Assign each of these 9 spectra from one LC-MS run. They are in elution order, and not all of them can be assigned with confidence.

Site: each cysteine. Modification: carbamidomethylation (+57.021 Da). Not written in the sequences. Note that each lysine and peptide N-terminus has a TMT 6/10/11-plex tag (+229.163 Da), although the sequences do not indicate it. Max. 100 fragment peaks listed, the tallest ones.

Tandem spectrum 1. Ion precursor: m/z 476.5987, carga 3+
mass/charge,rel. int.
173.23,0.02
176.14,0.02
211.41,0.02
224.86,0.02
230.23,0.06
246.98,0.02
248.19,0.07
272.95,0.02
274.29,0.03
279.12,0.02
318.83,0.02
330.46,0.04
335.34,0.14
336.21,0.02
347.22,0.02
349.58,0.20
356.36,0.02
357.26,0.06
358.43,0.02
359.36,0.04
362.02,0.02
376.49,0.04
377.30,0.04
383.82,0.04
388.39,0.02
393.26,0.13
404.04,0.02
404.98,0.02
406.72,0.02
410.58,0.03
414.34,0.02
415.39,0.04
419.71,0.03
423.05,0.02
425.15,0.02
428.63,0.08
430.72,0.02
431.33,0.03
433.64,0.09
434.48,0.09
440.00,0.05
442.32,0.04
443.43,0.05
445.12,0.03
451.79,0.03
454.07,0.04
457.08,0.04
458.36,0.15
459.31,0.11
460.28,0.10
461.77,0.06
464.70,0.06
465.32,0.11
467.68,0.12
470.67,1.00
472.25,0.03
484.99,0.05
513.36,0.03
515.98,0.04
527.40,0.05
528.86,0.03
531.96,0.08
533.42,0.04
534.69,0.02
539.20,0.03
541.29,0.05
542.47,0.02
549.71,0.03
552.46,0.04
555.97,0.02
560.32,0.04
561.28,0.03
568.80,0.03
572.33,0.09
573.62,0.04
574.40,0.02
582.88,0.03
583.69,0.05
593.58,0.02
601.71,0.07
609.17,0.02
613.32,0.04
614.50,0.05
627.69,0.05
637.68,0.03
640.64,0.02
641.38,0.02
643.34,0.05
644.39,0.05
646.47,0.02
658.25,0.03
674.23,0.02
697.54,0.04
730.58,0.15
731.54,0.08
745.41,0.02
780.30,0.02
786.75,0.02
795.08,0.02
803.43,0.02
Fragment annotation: [(470.67, "prec-H2O+++"), (349.58, "b4++"), (730.58, "y7"), (572.33, "y5"), (428.63, "b6++"), (731.54, "y7 iso1"), (643.34, "y6"), (560.32, "b3")]
Candidate sequences:
1. GCLHSAILNGR via the M+1 peak: 0.90
Mods: only the fixed ones; Calculated mass: 1425.7714 Da; Neutral mass: 1426.774 Da (M+1 peak); Order taken from the database: G1-L3, I7-R11

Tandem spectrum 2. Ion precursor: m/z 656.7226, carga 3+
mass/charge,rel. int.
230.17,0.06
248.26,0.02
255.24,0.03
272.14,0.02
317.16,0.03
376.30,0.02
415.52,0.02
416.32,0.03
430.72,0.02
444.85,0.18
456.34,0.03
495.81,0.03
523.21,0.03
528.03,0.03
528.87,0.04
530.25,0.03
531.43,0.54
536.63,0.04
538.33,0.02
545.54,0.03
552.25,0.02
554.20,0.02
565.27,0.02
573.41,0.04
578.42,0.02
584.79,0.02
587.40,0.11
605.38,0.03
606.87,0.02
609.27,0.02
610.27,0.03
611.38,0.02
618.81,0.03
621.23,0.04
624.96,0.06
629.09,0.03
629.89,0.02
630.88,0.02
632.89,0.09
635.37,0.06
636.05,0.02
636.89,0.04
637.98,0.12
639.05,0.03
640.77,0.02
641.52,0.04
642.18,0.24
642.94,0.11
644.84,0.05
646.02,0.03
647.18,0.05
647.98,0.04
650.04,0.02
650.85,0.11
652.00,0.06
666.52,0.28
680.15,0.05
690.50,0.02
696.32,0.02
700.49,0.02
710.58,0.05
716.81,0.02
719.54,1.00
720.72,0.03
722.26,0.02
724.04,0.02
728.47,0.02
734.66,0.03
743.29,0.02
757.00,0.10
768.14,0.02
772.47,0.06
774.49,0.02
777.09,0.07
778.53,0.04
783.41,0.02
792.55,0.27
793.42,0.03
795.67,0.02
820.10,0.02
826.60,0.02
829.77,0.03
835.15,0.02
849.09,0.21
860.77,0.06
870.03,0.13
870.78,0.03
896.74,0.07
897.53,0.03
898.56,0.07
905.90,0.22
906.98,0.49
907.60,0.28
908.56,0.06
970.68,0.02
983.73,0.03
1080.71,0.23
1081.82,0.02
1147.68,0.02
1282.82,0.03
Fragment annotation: [(666.52, "b4-H2O"), (642.18, "y5 or y10++"), (416.32, "y3"), (606.87, "b8++")]
Candidate sequences:
1. ANLRPQRFLPEQLR via the M+1 peak: 0.40
Neutral mass: 1967.146 Da (M+1 peak)

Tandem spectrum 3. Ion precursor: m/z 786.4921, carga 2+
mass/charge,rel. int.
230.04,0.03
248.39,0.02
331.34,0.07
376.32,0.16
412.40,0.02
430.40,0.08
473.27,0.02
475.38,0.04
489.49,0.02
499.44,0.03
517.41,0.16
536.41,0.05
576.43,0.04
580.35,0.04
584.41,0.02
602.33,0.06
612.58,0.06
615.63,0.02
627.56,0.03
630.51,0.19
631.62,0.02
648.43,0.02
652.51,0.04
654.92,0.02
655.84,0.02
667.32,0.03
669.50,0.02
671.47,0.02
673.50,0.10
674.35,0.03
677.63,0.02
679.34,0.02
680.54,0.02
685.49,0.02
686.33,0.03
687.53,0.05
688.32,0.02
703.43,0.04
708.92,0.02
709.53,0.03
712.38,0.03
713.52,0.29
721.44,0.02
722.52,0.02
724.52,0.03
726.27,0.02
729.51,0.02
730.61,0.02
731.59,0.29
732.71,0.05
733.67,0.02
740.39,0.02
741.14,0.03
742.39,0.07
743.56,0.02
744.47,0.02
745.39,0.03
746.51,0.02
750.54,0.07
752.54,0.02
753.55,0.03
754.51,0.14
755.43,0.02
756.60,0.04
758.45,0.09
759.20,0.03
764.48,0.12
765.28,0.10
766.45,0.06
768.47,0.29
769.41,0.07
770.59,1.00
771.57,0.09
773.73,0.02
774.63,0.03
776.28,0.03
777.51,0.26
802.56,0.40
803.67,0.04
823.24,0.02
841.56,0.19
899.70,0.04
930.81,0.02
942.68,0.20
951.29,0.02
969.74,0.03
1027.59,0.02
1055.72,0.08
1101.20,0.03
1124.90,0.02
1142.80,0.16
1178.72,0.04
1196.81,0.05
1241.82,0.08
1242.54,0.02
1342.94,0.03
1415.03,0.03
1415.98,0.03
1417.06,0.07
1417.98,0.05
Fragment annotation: [(770.59, "y5"), (802.56, "b6"), (713.52, "b5-H2O"), (731.59, "b5"), (777.51, "prec-H2O++"), (942.68, "y7"), (841.56, "y6"), (630.51, "b4"), (376.32, "y1"), (1142.80, "y9"), (517.41, "b3"), (673.50, "y4"), (771.57, "y5 iso1"), (1055.72, "y8"), (430.40, "b2"), (1241.82, "y10"), (331.34, "b1"), (1196.81, "b10"), (732.71, "b5 iso1"), (475.38, "y2"), (1178.72, "b10-H2O"), (803.67, "b6 iso1"), (576.43, "y3"), (899.70, "b7"), (774.63, "a6"), (499.44, "b3-H2O"), (674.35, "y4 iso1"), (753.55, "y5-NH3"), (752.54, "y5-H2O"), (489.49, "a3"), (631.62, "b4 iso1"), (412.40, "b2-H2O")]
Candidate sequences:
1. TVSLTAPPTVK: 0.99
Mods: only the fixed ones; Calculated mass: 1570.9700 Da; Neutral mass: 1570.970 Da; Order taken from the database: none

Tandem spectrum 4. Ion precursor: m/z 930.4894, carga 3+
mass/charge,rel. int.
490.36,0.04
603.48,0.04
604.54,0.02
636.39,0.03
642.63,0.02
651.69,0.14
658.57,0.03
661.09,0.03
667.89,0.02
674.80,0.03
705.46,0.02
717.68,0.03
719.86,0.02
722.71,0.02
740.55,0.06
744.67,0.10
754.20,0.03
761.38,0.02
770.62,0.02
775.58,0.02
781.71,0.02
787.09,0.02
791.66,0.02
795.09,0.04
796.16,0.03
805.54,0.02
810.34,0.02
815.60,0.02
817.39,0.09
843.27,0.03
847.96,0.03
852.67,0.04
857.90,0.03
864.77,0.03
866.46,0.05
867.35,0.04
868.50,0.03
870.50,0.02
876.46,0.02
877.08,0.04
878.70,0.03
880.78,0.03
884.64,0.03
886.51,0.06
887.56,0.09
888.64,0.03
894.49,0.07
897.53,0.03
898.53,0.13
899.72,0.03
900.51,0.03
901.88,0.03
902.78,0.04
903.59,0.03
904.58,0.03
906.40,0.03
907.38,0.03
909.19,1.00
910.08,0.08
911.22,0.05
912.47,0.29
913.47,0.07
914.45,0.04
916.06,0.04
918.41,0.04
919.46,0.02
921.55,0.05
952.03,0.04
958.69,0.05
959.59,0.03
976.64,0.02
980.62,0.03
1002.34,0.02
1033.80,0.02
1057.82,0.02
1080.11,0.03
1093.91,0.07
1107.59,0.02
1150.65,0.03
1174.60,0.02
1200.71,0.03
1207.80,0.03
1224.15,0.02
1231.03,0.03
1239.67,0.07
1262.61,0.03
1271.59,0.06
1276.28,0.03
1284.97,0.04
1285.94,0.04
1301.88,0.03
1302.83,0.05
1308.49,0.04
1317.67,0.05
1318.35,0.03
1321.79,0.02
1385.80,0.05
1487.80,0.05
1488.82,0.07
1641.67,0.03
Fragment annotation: nothing assigned
Candidate sequences: none found
Neutral mass: 2788.446 Da

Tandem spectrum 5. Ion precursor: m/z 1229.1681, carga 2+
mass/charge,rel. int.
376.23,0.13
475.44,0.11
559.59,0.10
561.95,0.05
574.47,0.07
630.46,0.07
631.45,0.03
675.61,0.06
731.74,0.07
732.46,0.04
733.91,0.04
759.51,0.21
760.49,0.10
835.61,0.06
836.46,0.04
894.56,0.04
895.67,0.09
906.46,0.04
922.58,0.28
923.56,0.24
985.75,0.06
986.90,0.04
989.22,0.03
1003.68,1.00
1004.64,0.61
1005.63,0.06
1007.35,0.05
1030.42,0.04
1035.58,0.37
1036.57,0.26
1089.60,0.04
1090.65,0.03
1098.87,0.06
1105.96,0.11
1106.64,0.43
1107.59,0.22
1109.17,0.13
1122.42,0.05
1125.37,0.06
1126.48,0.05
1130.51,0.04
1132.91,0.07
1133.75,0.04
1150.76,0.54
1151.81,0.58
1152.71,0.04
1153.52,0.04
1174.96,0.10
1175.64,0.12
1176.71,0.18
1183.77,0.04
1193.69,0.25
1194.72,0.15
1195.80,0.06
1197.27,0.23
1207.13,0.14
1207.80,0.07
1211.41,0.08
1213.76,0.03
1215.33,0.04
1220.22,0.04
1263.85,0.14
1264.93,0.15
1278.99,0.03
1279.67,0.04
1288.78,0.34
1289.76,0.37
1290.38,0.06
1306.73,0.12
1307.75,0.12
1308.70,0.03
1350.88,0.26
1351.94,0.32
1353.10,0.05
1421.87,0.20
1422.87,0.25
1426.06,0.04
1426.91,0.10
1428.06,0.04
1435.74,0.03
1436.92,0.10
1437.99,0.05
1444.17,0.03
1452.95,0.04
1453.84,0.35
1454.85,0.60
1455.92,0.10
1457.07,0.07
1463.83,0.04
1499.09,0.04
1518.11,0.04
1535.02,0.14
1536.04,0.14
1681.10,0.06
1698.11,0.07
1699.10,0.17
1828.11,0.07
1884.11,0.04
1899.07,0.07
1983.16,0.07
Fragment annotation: [(1003.68, "y7"), (1004.64, "y7 iso1"), (1150.76, "y8"), (1106.64, "b8"), (1289.76, "b10-NH3"), (1035.58, "b7"), (1453.84, "b11"), (1288.78, "b10-H2O"), (922.58, "b6"), (1350.88, "y10"), (1036.57, "b7 iso1"), (1193.69, "b9"), (1107.59, "b8 iso1"), (759.51, "b5"), (1421.87, "y11"), (1176.71, "b9-NH3"), (1194.72, "b9 iso1"), (1263.85, "y9"), (1535.02, "y12"), (1536.04, "y12 iso1"), (376.23, "y1"), (1306.73, "b10"), (1175.64, "b9-H2O"), (1307.75, "b10 iso1"), (475.44, "y2"), (760.49, "b5 iso1"), (574.47, "y3"), (1698.11, "y13"), (630.46, "b4"), (1681.10, "y13-NH3"), (835.61, "y5"), (675.61, "y4"), (985.75, "y7-H2O"), (1089.60, "b8-NH3"), (894.56, "a6"), (906.46, "y6"), (986.90, "y7-H2O iso1"), (836.46, "y5 iso1"), (631.45, "b4 iso1"), (1090.65, "b8-NH3 iso1"), (1435.74, "b11-H2O")]
Candidate sequences:
1. QSNAEYLASLFPACTVVK via the M+1 peak: 0.99
Mods: only the fixed ones; Calculated mass: 2455.3187 Da; Neutral mass: 2456.322 Da (M+1 peak); Order taken from the database: Q1-A4

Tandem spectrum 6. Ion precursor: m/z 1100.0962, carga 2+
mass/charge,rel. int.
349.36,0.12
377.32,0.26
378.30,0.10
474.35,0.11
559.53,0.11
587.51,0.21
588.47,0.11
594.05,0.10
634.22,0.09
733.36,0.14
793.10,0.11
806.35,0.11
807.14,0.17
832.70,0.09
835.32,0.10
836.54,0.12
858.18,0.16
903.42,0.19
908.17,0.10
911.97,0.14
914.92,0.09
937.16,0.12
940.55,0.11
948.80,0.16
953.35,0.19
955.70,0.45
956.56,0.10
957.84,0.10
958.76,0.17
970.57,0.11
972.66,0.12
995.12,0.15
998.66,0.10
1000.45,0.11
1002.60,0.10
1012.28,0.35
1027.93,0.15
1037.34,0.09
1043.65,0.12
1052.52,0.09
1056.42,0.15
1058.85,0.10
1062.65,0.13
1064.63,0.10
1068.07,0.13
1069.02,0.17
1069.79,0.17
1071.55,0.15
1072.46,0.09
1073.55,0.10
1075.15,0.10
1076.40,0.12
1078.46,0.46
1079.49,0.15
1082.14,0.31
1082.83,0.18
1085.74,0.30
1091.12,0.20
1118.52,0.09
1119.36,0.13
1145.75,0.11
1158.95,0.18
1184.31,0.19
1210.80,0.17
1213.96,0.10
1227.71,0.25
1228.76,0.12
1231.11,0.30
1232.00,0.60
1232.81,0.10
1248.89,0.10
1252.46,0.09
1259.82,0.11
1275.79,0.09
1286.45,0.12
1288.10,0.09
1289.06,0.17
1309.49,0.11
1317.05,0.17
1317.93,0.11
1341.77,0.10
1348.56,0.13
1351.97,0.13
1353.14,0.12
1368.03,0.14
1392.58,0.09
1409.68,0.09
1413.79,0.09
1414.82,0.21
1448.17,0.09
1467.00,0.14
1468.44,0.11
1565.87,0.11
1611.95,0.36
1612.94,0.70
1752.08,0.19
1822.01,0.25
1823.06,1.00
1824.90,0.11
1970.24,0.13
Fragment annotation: [(1611.95, "y15"), (377.32, "b1"), (1822.01, "y17"), (1227.71, "y12"), (587.51, "b3"), (903.42, "y9"), (733.36, "y7"), (349.36, "a1"), (1228.76, "y12 iso1"), (474.35, "b2"), (588.47, "b3 iso1"), (559.53, "a3"), (1002.60, "y10"), (634.22, "y6"), (1413.79, "y13")]
Candidate sequences:
1. FPLPTWQPVAVVGEGTDR via the M+1 peak: 0.85
2. FPLPTWQ[Deamidated]PVAVVGEGTDR: 0.15
Mods: only the fixed ones; Calculated mass: 2197.1734 Da; Neutral mass: 2198.178 Da (M+1 peak); Order taken from the database: P4-T5, Q7-P8, A10-V11, G13-R18

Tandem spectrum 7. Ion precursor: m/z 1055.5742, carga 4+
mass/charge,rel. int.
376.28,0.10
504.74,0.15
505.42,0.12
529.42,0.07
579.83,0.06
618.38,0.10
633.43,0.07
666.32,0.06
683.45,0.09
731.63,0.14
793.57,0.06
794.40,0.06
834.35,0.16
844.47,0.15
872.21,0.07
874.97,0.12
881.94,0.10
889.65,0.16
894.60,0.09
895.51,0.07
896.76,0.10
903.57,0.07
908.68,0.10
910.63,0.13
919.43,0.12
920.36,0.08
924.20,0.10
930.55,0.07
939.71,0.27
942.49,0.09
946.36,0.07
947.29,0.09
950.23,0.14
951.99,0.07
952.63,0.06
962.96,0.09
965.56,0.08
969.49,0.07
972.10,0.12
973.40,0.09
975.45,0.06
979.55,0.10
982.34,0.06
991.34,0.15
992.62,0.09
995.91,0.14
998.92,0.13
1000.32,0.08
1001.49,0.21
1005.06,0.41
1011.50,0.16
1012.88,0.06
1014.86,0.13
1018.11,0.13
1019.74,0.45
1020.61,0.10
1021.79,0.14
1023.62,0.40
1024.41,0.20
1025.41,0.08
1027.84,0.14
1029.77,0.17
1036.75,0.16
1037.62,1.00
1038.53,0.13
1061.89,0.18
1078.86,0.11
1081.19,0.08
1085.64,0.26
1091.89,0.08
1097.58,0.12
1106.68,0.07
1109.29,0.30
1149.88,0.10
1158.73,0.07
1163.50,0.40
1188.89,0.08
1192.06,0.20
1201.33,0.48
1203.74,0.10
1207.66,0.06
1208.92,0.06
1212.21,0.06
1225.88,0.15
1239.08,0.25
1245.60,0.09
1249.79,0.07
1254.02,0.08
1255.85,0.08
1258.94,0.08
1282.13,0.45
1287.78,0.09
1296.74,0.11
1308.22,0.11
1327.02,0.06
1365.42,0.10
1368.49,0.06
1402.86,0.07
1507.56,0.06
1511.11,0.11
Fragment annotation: [(1201.33, "b30+++"), (1282.13, "b32+++"), (1005.06, "b24+++"), (1163.50, "b29+++"), (1109.29, "b28+++"), (939.71, "b22+++"), (1061.89, "b26+++"), (1036.75, "y7"), (834.35, "b19+++"), (1011.50, "b7-H2O"), (950.23, "b13++"), (731.63, "y4"), (910.63, "b21+++"), (505.42, "y2"), (972.10, "b23+++"), (1078.86, "b16++"), (376.28, "y1"), (618.38, "y3"), (1149.88, "y8 or b17-H2O++"), (1365.42, "b21++"), (1287.78, "y10-H2O or y32+++"), (894.60, "y5"), (965.56, "y6"), (951.99, "y16++"), (1158.73, "b17++"), (1402.86, "y11"), (666.32, "b4")]
Candidate sequences:
1. ESGYLHIQATKPDTVGCALNDSPVGLAAYILEK via the M+1 peak: 0.85
2. ESGYLHIQ[Deamidated]ATKPDTVGCALNDSPVGLAAYILEK: 0.05
Mods: only the fixed ones; Calculated mass: 4217.2651 Da; Neutral mass: 4218.268 Da (M+1 peak); Order taken from the database: E1-Y4, L5-D13, T14-G16, A18-L19, N20-D21, G25-L26

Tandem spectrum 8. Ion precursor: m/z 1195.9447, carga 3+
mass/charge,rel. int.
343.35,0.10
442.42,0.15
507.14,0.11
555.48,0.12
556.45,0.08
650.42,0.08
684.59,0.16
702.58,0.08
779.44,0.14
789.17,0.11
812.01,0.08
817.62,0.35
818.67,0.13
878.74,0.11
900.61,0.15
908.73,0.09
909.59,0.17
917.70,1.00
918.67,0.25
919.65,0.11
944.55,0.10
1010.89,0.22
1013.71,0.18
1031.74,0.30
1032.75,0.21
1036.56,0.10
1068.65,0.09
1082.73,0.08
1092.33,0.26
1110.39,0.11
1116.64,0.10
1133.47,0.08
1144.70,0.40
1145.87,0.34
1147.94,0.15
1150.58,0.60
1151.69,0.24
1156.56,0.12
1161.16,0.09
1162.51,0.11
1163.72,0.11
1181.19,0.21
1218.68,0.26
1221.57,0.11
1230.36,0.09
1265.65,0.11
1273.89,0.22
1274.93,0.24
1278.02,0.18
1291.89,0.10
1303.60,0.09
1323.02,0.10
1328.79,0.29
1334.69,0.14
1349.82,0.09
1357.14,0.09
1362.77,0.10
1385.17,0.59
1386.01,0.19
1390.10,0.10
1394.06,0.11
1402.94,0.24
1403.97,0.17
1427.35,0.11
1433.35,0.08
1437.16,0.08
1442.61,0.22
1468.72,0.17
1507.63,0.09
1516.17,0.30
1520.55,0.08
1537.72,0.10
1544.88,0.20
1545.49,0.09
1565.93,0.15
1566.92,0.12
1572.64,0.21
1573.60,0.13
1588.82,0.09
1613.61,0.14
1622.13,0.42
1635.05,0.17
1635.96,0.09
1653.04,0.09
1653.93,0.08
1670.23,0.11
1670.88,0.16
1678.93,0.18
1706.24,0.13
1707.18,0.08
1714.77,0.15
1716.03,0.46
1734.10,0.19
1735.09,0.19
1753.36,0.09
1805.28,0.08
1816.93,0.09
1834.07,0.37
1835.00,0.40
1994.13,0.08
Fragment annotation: [(917.70, "y14++"), (1150.58, "y10"), (1385.17, "y22++"), (1622.13, "y26++"), (1144.70, "b8"), (817.62, "b5"), (1145.87, "b8 iso1"), (1516.17, "y24++"), (1031.74, "b7"), (1218.68, "b17++"), (1402.94, "b10"), (1151.69, "y10 iso1"), (1273.89, "b9"), (1032.75, "b7 iso1"), (1735.09, "b13-H2O iso1"), (1734.10, "b13-H2O"), (1013.71, "b7-H2O"), (1403.97, "b10 iso1"), (1635.05, "b12-H2O"), (1670.88, "b25++"), (684.59, "b4-H2O"), (1565.93, "b11"), (442.42, "b2"), (900.61, "b6-H2O"), (779.44, "y7"), (1334.69, "y21++"), (818.67, "b5 iso1"), (555.48, "b3"), (1566.92, "b11 iso1"), (1221.57, "y19++"), (1265.65, "y11"), (343.35, "b1"), (1036.56, "y9"), (1816.93, "y14-H2O"), (1635.96, "b12-H2O iso1"), (1653.04, "b12"), (650.42, "y6"), (702.58, "b4"), (1653.93, "b12 iso1"), (812.01, "y12++")]
Candidate sequences:
1. IVLFDTLLEEYSVPN[Deamidated]KDNQEESGMEAR: 0.85
Mods: deamidation on N15; Calculated mass: 3584.7962 Da; Neutral mass: 3584.812 Da; Order taken from the database: P14-N15, Q19-E20, S22-E25, A26-R27

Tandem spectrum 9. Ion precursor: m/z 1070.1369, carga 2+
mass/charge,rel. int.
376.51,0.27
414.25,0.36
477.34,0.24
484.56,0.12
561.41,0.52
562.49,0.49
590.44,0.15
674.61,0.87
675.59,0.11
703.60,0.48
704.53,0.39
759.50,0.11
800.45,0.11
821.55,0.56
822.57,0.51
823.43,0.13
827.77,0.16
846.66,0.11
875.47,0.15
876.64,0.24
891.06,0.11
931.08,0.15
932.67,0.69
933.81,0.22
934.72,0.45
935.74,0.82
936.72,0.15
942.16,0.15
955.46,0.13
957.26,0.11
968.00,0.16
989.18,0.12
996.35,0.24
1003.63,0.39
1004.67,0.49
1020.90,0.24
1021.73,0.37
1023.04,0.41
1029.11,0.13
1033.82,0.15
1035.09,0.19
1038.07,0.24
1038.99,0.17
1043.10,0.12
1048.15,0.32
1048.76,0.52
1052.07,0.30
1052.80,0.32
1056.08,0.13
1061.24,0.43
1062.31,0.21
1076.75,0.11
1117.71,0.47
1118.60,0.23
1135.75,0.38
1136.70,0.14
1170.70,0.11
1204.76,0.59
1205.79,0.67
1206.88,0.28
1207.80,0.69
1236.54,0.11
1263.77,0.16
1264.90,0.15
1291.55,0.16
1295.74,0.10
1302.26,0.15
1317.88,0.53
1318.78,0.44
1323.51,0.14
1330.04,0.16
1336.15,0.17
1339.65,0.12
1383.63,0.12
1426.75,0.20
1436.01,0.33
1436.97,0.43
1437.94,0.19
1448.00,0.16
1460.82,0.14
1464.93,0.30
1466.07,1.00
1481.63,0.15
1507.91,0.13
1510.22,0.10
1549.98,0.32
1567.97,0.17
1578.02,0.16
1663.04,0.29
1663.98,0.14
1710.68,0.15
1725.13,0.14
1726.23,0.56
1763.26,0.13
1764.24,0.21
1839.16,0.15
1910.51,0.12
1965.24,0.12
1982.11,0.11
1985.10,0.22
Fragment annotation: [(674.61, "b4"), (932.67, "y7"), (1204.76, "y10"), (821.55, "b5"), (1317.88, "y11"), (561.41, "b3"), (703.60, "y4"), (1117.71, "y9"), (934.72, "b6"), (1318.78, "y11 iso1"), (1003.63, "y8"), (1135.75, "b8"), (1021.73, "b7"), (414.25, "b2"), (1464.93, "y12"), (477.34, "y2"), (1118.60, "y9 iso1"), (933.81, "y7 iso1"), (1578.02, "y13"), (1263.77, "b10"), (875.47, "y6"), (1264.90, "b10 iso1"), (590.44, "y3"), (1136.70, "b8 iso1"), (1725.13, "y14"), (675.59, "b4 iso1")]
Candidate sequences:
1. AIFIFLSNAGGDLITK via the M+1 peak: 0.98
Mods: only the fixed ones; Calculated mass: 2137.2553 Da; Neutral mass: 2138.259 Da (M+1 peak); Order taken from the database: A1-I2, G11-D12, T15-K16

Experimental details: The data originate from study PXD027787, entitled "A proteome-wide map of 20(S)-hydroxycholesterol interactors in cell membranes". The analysed material came from Mus musculus. Biotinylated probe pulldowns from NIH3T3 cell lysates; on-bead reduction, alkylation and trypsin digestion; C18 stage-tip desalting; TMT6/TMT10 labelling or label-free; Orbitrap Eclipse with real-time search and Q Exactive HF. Experimental condition: strain: NIH3T3; material: cell lysate; extract: biotinylated 20(S)-hydroxycholesterol probe pulldown; method: TMT10plex labelling, real-time search. Proteins were digested with trypsin. Fragmentation method: CID. Fragment m/z values are accurate only to about 0.5.